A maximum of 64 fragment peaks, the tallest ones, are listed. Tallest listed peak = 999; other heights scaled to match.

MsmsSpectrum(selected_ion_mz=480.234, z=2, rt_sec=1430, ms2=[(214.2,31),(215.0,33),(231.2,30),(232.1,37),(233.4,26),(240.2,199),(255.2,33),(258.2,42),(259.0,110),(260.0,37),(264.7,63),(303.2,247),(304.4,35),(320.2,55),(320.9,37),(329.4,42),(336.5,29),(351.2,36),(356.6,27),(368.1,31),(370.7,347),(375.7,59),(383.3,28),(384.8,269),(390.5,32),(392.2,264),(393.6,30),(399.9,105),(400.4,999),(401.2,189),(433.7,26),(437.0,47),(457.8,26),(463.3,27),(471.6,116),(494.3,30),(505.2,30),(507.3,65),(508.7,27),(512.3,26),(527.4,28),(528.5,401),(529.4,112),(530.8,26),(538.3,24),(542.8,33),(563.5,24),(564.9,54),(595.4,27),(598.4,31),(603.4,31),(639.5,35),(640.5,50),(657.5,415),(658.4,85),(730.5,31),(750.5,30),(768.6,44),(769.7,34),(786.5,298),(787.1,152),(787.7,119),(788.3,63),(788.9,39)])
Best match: [Acetyl]-MEEKPAGR
Posterior probability: 99%
Chemical formula: C39H66N12O14S | Cleavages seen: 5 of 7 | Precursor neutral mass: 958.453 Da | Residues the ladder does not order: P5-A6, G7-R8
Peaks accounted for: 400.4 is y4; 657.5 is y6; 528.5 is y5; 786.5 is y7; 303.2 is b2 or y3; 401.2 is y4 isotope; 471.6 is prec-H2O 2+; 529.4 is y5 isotope; 658.4 is y6 isotope; 232.1 is y2; 383.3 is y4-NH3

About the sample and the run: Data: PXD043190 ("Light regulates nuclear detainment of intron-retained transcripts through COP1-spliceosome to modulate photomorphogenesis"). In terms of species, the sample is from Arabidopsis thaliana. Conditions of this sample: genotype: DCS4 overexpression (Flag tag); treatment: immunoprecipitation bait DCS4 (Flag tag). Protein cleavage by trypsin. Peptides were fragmented with HCD and the spectra were recorded on Orbitrap Fusion. Fragment m/z values are accurate only to about 0.5.